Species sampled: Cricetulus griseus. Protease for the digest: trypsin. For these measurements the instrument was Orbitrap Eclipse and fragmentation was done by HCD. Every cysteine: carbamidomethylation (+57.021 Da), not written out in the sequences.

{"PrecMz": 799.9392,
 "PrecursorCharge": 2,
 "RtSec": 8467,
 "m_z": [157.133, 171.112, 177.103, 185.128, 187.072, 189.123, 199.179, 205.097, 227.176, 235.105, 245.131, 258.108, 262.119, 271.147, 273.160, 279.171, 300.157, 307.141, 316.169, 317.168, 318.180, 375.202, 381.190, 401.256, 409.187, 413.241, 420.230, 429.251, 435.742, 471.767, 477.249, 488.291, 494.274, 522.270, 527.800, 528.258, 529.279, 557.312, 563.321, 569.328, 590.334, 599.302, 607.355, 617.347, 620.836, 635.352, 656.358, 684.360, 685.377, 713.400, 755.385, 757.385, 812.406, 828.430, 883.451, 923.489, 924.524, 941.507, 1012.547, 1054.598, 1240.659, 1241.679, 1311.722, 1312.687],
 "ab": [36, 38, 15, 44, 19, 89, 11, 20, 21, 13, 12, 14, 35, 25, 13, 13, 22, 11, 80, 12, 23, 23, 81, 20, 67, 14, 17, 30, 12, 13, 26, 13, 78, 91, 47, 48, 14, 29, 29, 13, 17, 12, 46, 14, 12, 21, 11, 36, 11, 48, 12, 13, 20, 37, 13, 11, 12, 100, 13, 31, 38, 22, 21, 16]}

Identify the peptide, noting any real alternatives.
ALMLQGVDLLADAVAV
Estimated probability: 99%

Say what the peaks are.
- y2, 189.123
- b2, 185.128
- b3, 316.169
- b4, 429.251
- b5, 557.312
- b7, 713.400
- b8, 828.430
- b9, 941.507
- b10, 1054.598
- b12, 1240.659
- y2-H2O, 171.112
- b9-H2O, 923.489
- a2, 157.133
- a4, 401.256
- int(ADA), 258.108
- int(LAD), 300.157
- int(DLLA), 413.241

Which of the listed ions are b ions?
b2, b3, b4, b5, b7, b8, b9, b10 and b12.

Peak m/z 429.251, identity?
At m/z 429.251 the ion is b4, which denotes the first 4 residues (ALML), charge 1+.

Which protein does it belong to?
60 kDa heat shock protein, mitochondrial (HSPD1, P18687), residues 38 to 53; it is shared, with other genes numbering 2.